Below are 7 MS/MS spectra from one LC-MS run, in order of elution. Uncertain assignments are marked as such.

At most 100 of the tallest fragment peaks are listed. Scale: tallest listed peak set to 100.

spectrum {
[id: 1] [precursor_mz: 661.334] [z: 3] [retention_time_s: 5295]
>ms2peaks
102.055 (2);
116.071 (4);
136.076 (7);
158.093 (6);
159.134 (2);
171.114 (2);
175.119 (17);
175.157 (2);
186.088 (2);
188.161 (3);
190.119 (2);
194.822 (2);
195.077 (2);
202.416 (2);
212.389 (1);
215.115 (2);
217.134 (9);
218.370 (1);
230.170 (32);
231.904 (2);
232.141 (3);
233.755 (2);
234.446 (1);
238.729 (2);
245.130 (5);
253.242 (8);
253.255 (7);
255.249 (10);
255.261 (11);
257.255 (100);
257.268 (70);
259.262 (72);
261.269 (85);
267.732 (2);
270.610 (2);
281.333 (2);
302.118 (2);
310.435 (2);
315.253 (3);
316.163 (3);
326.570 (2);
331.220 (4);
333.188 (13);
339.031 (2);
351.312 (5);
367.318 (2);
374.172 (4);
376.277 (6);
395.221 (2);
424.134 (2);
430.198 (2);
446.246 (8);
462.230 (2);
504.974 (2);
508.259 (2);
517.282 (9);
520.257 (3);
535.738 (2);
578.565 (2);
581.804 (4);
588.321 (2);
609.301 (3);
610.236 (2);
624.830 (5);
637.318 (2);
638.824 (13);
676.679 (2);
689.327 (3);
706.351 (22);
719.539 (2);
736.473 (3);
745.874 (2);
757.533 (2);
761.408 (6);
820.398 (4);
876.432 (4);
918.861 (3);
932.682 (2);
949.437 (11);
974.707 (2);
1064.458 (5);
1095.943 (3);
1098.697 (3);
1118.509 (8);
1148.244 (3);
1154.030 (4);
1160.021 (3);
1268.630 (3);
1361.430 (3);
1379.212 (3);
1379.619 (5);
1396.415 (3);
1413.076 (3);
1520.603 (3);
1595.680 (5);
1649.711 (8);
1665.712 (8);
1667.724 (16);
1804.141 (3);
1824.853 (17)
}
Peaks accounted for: none
First choice: no reliable match

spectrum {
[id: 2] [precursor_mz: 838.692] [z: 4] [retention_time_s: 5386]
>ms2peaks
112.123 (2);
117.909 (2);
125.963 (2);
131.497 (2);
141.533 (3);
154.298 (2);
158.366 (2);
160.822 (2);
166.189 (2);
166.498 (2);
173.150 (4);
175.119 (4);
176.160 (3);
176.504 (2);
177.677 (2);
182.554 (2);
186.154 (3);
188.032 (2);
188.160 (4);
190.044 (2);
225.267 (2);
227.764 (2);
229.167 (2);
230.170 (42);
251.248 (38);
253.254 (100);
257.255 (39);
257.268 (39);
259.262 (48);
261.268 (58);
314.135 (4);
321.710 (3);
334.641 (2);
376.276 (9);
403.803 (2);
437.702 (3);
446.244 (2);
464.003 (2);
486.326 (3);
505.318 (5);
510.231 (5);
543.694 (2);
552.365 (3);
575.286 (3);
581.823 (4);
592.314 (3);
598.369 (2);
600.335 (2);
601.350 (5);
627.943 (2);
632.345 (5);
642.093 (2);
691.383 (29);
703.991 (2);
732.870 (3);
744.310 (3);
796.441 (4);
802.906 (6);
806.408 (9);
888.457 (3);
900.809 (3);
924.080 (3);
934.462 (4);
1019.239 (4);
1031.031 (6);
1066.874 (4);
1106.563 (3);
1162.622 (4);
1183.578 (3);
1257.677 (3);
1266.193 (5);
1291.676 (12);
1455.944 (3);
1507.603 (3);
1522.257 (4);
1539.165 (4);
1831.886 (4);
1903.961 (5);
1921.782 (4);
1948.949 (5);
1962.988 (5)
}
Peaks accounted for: y1 +K[TMT6plex] = 376.276 | y2 +E = 505.318 | y4 +GE = 691.383 | y5 +N[Deamidated] = 806.408 | y6 +Q = 934.462 | b2 +[TMT6plex]-SE = 446.244 | b3 +E = 575.286 | b6 2+ +K[TMT6plex]TE = 581.823 | b7 +E = 1291.676 | b10 2+ +PES = 802.906 | tag ion = 230.170
First choice: [TMT6plex]-SEEK[TMT6plex]TEEPESIEVDK[TMT6plex]QN[Deamidated]GEEK[TMT6plex]
Confidence: probable
Matched intensity: 20%
Protein's organism: Mytilus galloprovincialis

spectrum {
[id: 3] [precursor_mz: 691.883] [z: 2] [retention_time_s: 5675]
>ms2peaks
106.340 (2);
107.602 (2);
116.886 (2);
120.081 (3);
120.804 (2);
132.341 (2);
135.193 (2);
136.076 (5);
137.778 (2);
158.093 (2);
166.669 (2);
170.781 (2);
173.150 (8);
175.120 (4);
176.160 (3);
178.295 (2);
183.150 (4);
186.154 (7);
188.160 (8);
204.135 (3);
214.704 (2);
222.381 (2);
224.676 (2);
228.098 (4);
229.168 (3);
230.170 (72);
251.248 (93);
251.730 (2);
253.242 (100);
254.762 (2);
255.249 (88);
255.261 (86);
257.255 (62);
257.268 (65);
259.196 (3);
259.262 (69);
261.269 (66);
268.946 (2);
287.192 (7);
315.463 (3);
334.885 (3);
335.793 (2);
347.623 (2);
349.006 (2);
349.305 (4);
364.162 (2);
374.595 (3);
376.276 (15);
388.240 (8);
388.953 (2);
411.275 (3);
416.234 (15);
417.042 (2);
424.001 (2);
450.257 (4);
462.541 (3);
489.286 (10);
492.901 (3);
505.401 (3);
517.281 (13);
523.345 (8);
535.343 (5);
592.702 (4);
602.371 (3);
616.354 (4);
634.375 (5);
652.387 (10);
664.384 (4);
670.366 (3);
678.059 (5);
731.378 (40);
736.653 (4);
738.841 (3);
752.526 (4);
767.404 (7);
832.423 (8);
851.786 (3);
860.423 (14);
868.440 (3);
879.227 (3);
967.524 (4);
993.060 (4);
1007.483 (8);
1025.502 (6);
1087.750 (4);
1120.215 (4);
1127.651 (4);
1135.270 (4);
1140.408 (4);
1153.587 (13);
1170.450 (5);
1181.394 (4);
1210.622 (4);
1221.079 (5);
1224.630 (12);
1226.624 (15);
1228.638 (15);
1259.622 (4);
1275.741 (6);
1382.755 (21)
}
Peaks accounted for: none
First choice: unidentified

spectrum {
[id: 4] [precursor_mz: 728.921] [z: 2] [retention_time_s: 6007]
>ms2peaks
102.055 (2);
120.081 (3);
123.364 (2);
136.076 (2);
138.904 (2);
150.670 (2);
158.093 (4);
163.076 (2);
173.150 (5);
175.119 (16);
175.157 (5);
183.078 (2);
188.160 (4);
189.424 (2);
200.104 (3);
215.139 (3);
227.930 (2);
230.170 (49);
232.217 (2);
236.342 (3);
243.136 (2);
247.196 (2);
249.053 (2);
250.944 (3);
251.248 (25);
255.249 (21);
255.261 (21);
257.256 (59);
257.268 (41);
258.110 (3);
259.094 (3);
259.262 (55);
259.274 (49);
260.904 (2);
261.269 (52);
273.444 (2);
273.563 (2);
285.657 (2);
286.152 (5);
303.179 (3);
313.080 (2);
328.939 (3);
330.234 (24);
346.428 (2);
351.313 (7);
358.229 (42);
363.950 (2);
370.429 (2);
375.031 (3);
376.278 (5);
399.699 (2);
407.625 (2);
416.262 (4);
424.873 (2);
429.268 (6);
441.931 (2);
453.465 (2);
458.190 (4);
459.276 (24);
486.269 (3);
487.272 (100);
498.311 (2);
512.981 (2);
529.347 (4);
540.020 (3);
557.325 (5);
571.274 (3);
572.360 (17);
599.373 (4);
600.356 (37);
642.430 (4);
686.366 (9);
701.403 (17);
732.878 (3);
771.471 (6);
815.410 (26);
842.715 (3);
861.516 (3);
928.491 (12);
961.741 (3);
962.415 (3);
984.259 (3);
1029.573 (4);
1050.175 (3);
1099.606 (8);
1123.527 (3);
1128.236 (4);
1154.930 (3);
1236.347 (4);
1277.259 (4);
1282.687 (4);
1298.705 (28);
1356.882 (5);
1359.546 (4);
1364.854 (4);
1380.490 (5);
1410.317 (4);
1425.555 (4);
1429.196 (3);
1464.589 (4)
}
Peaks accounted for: none
First choice: unassigned

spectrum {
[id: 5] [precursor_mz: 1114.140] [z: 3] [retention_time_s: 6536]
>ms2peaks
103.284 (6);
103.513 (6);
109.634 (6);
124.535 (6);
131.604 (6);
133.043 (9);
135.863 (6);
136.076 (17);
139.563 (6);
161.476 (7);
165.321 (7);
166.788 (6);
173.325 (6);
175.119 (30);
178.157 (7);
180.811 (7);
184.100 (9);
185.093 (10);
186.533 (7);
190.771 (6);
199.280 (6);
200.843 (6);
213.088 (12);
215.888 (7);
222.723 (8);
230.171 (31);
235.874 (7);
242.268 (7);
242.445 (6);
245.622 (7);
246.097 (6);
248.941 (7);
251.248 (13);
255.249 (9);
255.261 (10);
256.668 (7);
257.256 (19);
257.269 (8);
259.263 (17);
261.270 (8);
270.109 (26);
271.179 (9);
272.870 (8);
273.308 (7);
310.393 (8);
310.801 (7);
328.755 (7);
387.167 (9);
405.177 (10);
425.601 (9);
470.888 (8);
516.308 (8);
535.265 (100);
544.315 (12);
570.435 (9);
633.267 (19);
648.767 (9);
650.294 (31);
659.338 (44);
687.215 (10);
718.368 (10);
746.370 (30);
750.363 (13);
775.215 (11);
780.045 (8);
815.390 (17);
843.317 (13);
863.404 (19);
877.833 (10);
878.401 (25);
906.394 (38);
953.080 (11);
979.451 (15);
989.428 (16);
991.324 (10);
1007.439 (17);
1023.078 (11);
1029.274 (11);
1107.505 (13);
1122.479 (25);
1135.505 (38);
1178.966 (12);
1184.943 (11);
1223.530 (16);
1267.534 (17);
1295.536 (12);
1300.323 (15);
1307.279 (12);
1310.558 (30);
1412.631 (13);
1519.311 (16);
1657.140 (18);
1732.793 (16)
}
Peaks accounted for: y1 +R = 175.119 | y4 +SC[Carbamidomethyl]I = 535.265 | y5 +N[Deamidated] = 650.294 | y7 +NV = 863.404 | y10 +GSD = 1122.479 | y11 +T = 1223.530 | y12 +S = 1310.558 | b2 +[TMT6plex]-WQ = 544.315 | b3 +D = 659.338 | b4 +S = 746.370 | b5 +C[Carbamidomethyl] = 906.394 | b6 +T = 1007.439 | b7 +Q = 1135.505 | b8 +C[Carbamidomethyl] = 1295.536 | y2-NH3 = 271.179 | y5-NH3 = 633.267 | b6-H2O = 989.428 | a2 = 516.308 | a4 = 718.368 | a5 = 878.401 | a6 = 979.451 | a7 = 1107.505 | a8 = 1267.534 | internal-PD-CO = 185.093 | internal-PD = 213.088 | internal-PDG = 270.109 | immonium C(cam) = 133.043 | immonium Y = 136.076 | tag ion = 230.171
First choice: [TMT6plex]-WQDSC[Carbamidomethyl]TQC[Carbamidomethyl]PDGYTTTSTGSDNVN[Deamidated]SC[Carbamidomethyl]IR
Confidence: confident
Matched intensity: 53%
Protein's organism: Mytilus galloprovincialis

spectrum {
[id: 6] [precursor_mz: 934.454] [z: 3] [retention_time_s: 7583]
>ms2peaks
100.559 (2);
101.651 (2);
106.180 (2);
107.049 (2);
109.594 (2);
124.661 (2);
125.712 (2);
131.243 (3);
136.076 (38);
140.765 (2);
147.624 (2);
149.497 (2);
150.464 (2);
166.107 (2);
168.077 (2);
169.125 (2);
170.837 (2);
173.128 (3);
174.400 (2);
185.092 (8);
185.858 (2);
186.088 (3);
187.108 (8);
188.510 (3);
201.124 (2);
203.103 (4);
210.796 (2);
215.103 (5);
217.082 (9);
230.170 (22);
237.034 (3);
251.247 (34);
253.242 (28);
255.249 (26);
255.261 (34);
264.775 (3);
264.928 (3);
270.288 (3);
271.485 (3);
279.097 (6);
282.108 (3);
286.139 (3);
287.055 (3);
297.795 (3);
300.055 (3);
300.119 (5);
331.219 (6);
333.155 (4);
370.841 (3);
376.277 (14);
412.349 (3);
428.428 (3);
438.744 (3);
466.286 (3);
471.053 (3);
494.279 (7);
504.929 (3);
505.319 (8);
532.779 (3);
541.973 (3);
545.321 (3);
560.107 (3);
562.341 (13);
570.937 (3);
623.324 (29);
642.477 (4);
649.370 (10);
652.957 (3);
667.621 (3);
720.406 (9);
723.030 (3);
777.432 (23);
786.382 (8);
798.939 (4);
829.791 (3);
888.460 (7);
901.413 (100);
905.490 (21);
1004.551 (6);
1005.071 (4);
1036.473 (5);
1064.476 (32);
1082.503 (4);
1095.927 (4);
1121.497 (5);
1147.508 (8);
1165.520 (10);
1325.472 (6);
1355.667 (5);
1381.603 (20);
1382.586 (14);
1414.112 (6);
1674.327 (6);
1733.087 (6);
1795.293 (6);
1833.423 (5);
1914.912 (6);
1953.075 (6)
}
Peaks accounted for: y1 +K[TMT6plex] = 376.277 | y2 +E = 505.319 | y3 +G = 562.341 | y4 +S = 649.370 | y5 +A = 720.406 | y6 +G = 777.432 | y7 +Q = 905.490 | y8 +V = 1004.551 | b1 +[TMT6plex]-T = 331.219 | b2 +Y = 494.279 | b3 +E = 623.324 | b4 +Y = 786.382 | b5 +D = 901.413 | b6 +Y = 1064.476 | b7 +T = 1165.520 | b9 +TD = 1381.603 | y3-NH3 = 545.321 | y7-NH3 = 888.460 | b7-H2O = 1147.508 | a2 = 466.286 | internal-TV-CO = 173.128 | internal-TT-H2O = 185.092 | internal-QG = 186.088 | internal-DV-CO = 187.108 | internal-TV = 201.124 | internal-TT = 203.103 | internal-DV = 215.103 | internal-TD = 217.082 | internal-YD = 279.097 | immonium Y = 136.076 | tag ion = 230.170
First choice: [TMT6plex]-TYEYDYTTDVDTTVQGASGEK[TMT6plex]
Confidence: likely

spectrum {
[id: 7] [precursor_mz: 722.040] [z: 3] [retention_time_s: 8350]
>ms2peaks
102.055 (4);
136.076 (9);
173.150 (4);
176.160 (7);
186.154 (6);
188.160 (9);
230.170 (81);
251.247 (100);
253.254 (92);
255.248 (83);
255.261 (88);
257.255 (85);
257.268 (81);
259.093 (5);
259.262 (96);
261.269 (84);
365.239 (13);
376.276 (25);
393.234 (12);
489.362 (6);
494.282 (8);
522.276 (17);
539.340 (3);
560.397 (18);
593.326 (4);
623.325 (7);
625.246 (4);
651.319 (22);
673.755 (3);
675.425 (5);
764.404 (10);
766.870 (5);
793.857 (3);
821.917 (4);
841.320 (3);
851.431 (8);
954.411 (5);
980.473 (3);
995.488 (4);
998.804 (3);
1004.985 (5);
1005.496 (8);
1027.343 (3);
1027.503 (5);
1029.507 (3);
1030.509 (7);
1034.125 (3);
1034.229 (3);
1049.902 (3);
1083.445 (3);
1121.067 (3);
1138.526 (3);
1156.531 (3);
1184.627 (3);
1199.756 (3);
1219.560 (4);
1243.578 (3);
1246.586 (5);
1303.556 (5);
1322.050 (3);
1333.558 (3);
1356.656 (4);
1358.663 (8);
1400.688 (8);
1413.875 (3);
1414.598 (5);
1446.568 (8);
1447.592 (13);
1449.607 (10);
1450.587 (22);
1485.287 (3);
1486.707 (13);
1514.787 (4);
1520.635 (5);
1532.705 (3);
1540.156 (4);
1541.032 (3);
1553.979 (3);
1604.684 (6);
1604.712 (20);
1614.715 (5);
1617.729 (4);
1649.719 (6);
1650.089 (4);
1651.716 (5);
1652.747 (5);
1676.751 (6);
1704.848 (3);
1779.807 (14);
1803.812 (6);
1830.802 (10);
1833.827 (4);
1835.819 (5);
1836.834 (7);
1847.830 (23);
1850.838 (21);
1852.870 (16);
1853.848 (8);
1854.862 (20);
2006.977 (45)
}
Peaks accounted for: y1 +K[TMT6plex] = 376.276 | y2 +I = 489.362 | y3 +A = 560.397 | y4 +D = 675.425 | y9 = 1184.627 | y11 +SE = 1400.688 | y13 2+ +EL = 821.917 | b1 +[TMT6plex]-Y = 393.234 | b2 +E = 522.276 | b3 +E = 651.319 | b4 +L = 764.404 | b5 +S = 851.431 | b6 +E = 980.473 | b8 +GT = 1138.526 | b12 = 1604.712 | a1 = 365.239 | a2 = 494.282 | a3 = 623.325 | immonium E = 102.055 | immonium Y = 136.076 | tag ion = 230.170
First choice: [TMT6plex]-YEELSEGTSLEDAIK[TMT6plex] with a sodium ion in place of a proton (+21.982 Da) (unlocalised)
Confidence: possible

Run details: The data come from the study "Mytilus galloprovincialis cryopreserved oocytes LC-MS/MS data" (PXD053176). Source species: Mytilus galloprovincialis. The sample: material: oocytes; multiplexed conditions: seawater control, DMSO 1.5 M, ethylene glycol 1.5 M, each cryoprotectant with flash freezing or monitored slow freezing; fraction: 2. The sample was digested using trypsin. What were the spectra measured on? LTQ Orbitrap Elite.